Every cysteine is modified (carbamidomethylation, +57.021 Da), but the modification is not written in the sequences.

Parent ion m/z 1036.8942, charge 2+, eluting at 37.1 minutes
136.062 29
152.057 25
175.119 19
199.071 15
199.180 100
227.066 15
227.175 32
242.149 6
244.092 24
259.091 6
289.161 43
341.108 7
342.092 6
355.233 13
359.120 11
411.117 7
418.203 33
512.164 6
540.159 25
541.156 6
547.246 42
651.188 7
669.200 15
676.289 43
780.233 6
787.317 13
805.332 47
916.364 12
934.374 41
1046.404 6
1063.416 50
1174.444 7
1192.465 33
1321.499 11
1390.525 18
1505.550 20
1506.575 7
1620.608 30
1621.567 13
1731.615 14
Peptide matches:
1) LIQDDS(+79.97)EEEEEEEENR [secure]
Molecular formula: C78H122N21O43P | Error: -0.2 ppm | Cleavages seen: 12 of 15 | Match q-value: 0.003 | From protein: ATP-binding cassette sub-family F member 1 (Abcf1, Q6P542) | Location: 133-148 | Taxon: Mus musculus | Measured neutral mass: 2071.774 Da | Peptide ends: one end was not made by the enzyme | Stretches of unproven order: D4-S6
Labelled peaks:
136.062 29 ?
152.057 25 ?
175.119 19 y(1)
199.071 15 ?
199.180 100 a(2)
227.066 15 ?
227.175 32 b(2)
242.149 6 int(IQ)
244.092 24 int(QD)
259.091 6 int(EE)
289.161 43 y(2)
341.108 7 ?
342.092 6 ?
355.233 13 b(3)
359.120 11 int(QDD)
411.117 7 ?
418.203 33 y(3)
512.164 6 ?
540.159 25 ?
541.156 6 ?
547.246 42 y(4)
651.188 7 ?
669.200 15 ?
676.289 43 y(5)
780.233 6 ?
787.317 13 y(6)-H2O
805.332 47 y(6)
916.364 12 y(7)-H2O
934.374 41 y(7)
1046.404 6 ?
1063.416 50 y(8)
1174.444 7 y(9)-H2O
1192.465 33 y(9)
1321.499 11 y(10)
1390.525 18 y(11)-H3PO4
1505.550 20 y(12)-H3PO4
1506.575 7 ?
1620.608 30 ?
1621.567 13 ?
1731.615 14 ?

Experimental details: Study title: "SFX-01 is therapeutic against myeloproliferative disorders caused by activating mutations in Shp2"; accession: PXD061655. Species sampled: Mus musculus. CD11b+ bone marrow cells lysed in 8 M urea with phosphatase inhibitors; 110 µg protein trypsin-digested; desalting and TiO2 phosphopeptide enrichment on AssayMAP Bravo; nanoLC (60 min gradient) on Q Exactive Plus, data-dependent top15. Experimental condition: material: CD11b+ myeloid bone marrow cells; genotype: Ptpn11 D61G heterozygous; time: 2 h; medium: serum-free medium; extract: TiO2-enriched phosphopeptides. Digestion of the proteins employed trypsin.